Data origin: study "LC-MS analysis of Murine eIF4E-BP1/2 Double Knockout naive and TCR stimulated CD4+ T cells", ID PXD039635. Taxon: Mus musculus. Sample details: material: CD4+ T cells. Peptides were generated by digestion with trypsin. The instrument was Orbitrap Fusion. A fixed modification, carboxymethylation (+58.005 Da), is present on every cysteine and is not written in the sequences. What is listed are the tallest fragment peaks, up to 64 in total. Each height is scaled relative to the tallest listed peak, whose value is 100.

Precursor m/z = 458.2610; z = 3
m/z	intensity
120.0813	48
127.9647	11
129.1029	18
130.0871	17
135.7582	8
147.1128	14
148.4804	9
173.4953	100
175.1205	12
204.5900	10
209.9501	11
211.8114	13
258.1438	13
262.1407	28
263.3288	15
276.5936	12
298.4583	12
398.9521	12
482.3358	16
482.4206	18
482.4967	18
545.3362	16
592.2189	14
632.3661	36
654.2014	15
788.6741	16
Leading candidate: IDLAGSALSGILDK (confidence 0.90)
Formula: C60H105N15O21; Monoisotopic mass: 1371.7609 Da; Cleavages seen: 4 of 13; Stretches of unproven order: I1-L8, G10-L12
Ion assignments: y1-H2O (129.1029), y1-NH3 (130.0871), y1 (147.1128), internal LSG (258.1438), y2 (262.1407), y5 (545.3362), y6 (632.3661)